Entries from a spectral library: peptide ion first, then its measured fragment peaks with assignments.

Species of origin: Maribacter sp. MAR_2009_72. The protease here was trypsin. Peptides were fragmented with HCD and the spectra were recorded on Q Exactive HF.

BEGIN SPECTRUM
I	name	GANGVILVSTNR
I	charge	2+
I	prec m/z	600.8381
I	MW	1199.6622
mz	relative abundance	Ion
84.044	0.08
84.081	0.50
86.097	0.64	imm(L/I)
87.055	0.14	imm(N)
101.071	0.11	a(2)
110.071	0.17
112.087	0.05	imm(R-NH3)
117.102	0.10
120.081	0.28
129.066	0.08	b(2)
129.102	1.00
130.086	0.16
136.075	0.11
143.081	0.05
143.118	0.17
147.113	0.26
155.117	0.05
158.092	0.05	y(1)-NH3
171.113	0.05
172.071	0.06
175.119	0.33	y(1)
183.113	0.10
183.149	0.07
197.128	0.08
199.180	0.08
200.139	0.09
211.108	0.07
213.159	0.07
215.139	0.06
216.097	0.12
226.117	0.10
227.175	0.09
228.134	0.29
229.092	0.08
242.150	0.68
246.181	0.29
254.149	0.08
255.109	0.05
257.160	0.06
258.144	0.06
260.197	0.06
271.141	0.09	int NGV
272.133	0.06	y(2)-NH3
272.162	0.05
275.171	0.07
284.197	0.06
297.155	0.12
300.130	0.13	b(4)
304.097	0.09
311.134	0.05
327.240	0.15
341.217	0.22
343.160	0.08
348.188	0.10
354.178	0.22
355.234	0.74
359.267	0.22
371.204	0.11	a(5)
374.237	0.07
382.169	0.16	b(5)-NH3
387.161	0.07
399.197	0.06	b(5)
409.280	0.06
426.306	0.08
428.758	0.12
429.260	0.26
454.304	0.16
458.332	0.06
467.258	0.05
469.244	0.05
475.262	0.07
477.241	0.22	y(4)
486.796	0.05
500.241	0.05
544.304	0.05
560.339	0.06
563.284	0.10
572.300	0.16
576.310	0.22	y(5)
586.268	0.09
586.602	0.10
588.346	0.17
591.825	0.11
592.337	0.06
595.273	0.10
689.393	0.46	y(6)
691.376	0.11
701.430	0.36
708.294	0.08
711.340	0.08
730.439	0.06
759.395	0.05
802.476	0.79	y(7)
804.905	0.05
844.484	0.09
874.416	0.08
901.527	0.10
958.560	0.08	y(9)
973.497	0.15
1043.550	0.05
END SPECTRUM
Chance of being right: 99%

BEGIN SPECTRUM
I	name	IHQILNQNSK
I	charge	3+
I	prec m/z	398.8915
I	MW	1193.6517
mz	relative abundance	Ion
83.065	0.02
84.045	0.03	imm(Q-NH3)
84.081	0.17	imm(K-NH3)
86.097	1.00	imm(L/I)
87.056	0.06	imm(N)
101.071	0.03	imm(Q)
110.071	0.31	imm(H)
129.102	0.30	y(1)-H2O
129.112	0.02
130.087	0.04	y(1)-NH3
136.075	0.05
147.113	0.07	y(1)
152.053	0.02
155.093	0.06
157.098	0.07
166.061	0.03
175.119	0.08
182.121	0.02
185.165	0.03
197.128	0.02
199.143	0.02
211.143	0.02
213.372	0.04
214.157	0.03	int QI-CO
224.139	0.07
226.083	0.03
232.653	0.25
234.123	0.02
234.145	0.05	y(2)
242.150	0.03	int QI
243.108	0.06	int NQ
249.098	0.04
251.150	0.32	b(2)
266.125	0.07	int HQ
266.684	0.02
267.124	0.02
288.203	0.07
289.198	0.02
294.119	0.02
304.086	0.02
313.151	0.02
313.199	0.02
331.161	0.03	y(3)-NH3
348.189	0.10	y(3)
351.215	0.03	a(3)
361.198	0.05	b(3)-H2O
362.184	0.02	b(3)-NH3
379.209	0.53	b(3)
396.234	0.03
407.202	0.05
419.710	0.03
442.193	0.02
458.233	0.03	y(4)-H2O
459.220	0.07	y(4)-NH3
464.297	0.05	a(4)
465.308	0.02
469.249	0.02
476.247	0.04	y(4)
476.735	0.06
484.255	0.02
492.292	0.33	b(4)
530.330	0.09
532.753	0.03
537.304	0.03
540.763	0.03
547.298	0.02
555.255	0.03
556.240	0.06
573.261	0.12	y(5)-NH3
590.288	0.27	y(5)
601.251	0.03
605.380	0.04	b(5)
613.318	0.02
658.384	0.10
686.349	0.03	y(6)-NH3
737.369	0.03
782.666	0.02
827.289	0.02
837.409	0.04
838.414	0.06
913.200	0.02
937.481	0.04
END SPECTRUM
Chance of being right: 99%

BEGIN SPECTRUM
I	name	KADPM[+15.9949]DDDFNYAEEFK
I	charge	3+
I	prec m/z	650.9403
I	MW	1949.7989
mz	relative abundance	Ion
136.076	0.93	imm(Y)
145.097	0.90
147.113	0.32	y(1)
161.092	0.12
171.077	0.15
173.092	0.71
173.128	0.08
175.119	0.36
183.113	0.10	b(2)-NH3
183.149	0.09
189.087	0.10
200.139	0.11	b(2)
201.087	0.12
201.123	0.12
228.134	0.32
231.062	0.10
235.107	0.17
239.114	0.09
245.094	0.12
250.120	0.15
256.130	0.10
258.113	0.09
258.145	0.08
259.091	0.11
262.119	0.15
274.139	0.11
278.114	0.10
286.103	0.16
294.182	0.61	y(2)
297.157	0.10	b(3)-H2O
298.141	0.09	b(3)-NH3
299.173	0.19
304.117	0.11
304.162	0.11
315.167	0.61	b(3)
325.188	0.08
330.130	0.18	int AEE
346.091	0.09	int DDD
350.131	0.12
352.161	0.10
353.184	0.16
360.124	0.10	int DPM[+15.9949]
367.172	0.13
370.164	0.09
371.194	0.13
389.207	0.11
399.751	0.11
405.216	0.26	y(3)-H2O
412.220	0.08	b(4)
417.246	0.20
423.227	0.20	y(3)
475.148	0.16	int DPM[+15.9949]D
481.222	0.09
515.227	0.10
526.178	0.14
533.232	0.12
534.255	0.22	y(4)-H2O
545.248	0.08
546.292	0.33
552.266	0.46	y(4)
555.266	0.11
559.253	0.18	b(5)
590.175	0.43	int PM[+15.9949]DDD
611.292	0.10
623.302	1.00	y(5)
632.290	0.15
665.314	0.19
674.280	0.12	b(6)
677.328	0.53
690.370	0.20
708.381	0.17
742.336	0.11
747.414	0.54
786.367	0.71	y(6)
789.307	0.10	b(7)
797.489	0.37
798.491	0.69
801.396	0.08
819.412	0.29
824.398	0.69
840.337	0.21	b(8)-CH4SO
847.388	0.10
851.287	0.08
855.414	0.10
860.503	0.08
883.382	0.33	y(7)-NH3
886.317	0.11	b(8)-H2O
900.410	0.54	y(7)
904.334	0.86	b(8)
932.498	0.30
939.424	0.62
1003.531	0.21
1026.456	0.80
1030.453	0.13	y(8)-NH3
1047.479	0.09	y(8)
1051.407	0.20	b(9)
1074.571	0.20
1099.654	0.08
1127.503	0.83
1165.451	0.27	b(10)
END SPECTRUM
Chance of being right: 99%

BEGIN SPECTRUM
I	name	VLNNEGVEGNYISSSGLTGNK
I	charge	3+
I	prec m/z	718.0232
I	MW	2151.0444
mz	relative abundance	Ion
159.077	0.07
159.113	0.06
173.129	0.04
175.121	0.09
183.149	0.07
185.092	0.04
185.165	0.14	a(2)
187.071	0.09
191.119	0.04
197.129	0.04
201.125	0.05
203.104	0.04
211.145	0.04
213.159	0.09	b(2)
215.140	0.05
221.129	0.06
225.123	0.10
226.120	0.05
226.155	0.05
228.134	0.08
242.150	0.21
244.092	0.07
244.166	0.09
249.160	0.05
261.157	0.07	y(2)
262.152	0.07
299.172	0.05
301.116	0.07	int NEG
318.177	0.11	y(3)
325.188	0.06
345.216	0.05
355.199	0.06
359.120	0.06
362.205	0.04
382.209	0.08
383.196	0.05
385.210	0.05
400.222	0.04
419.225	0.18	y(4)
457.206	0.04
513.314	0.13
570.291	0.07	b(5)
588.301	0.04
589.333	0.17	y(6)
593.259	0.04
595.281	0.10
603.801	0.07
627.362	0.07
628.368	0.23
652.339	0.05
653.755	0.04
676.364	0.19	y(7)
700.366	0.11
709.352	0.13	b(7)-NH3
726.375	0.08	b(7)
740.447	0.04
759.406	0.14
763.394	0.23	y(8)
811.386	0.07
813.404	0.05
814.411	0.05
827.479	0.12
832.415	0.08	y(9)-H2O
834.483	0.05
838.396	0.07	b(8)-NH3
850.426	1.00	y(9)
855.428	0.04	b(8)
881.422	0.05
882.420	0.05
888.430	0.05
898.419	0.06
914.502	0.17
922.469	0.26
963.510	0.26	y(10)
977.409	0.06
989.462	0.08
990.478	0.04
995.464	0.07
996.461	0.11
999.462	0.04
1009.456	0.09	b(10)-NH3
1026.481	0.16	b(10)
1027.506	0.05
1035.558	0.12
1053.513	0.04
1077.575	0.07
1100.512	0.06
1109.543	0.04	y(11)-NH3
1113.580	0.04
1118.533	0.07
1126.585	0.04	y(11)
1136.609	0.06
1172.537	0.05	b(11)-NH3
1175.615	0.05
1189.554	0.15	b(11)
1192.602	0.08
1193.623	0.42
1206.599	0.10
1207.584	0.04
1231.606	0.04
END SPECTRUM
Chance of being right: 99%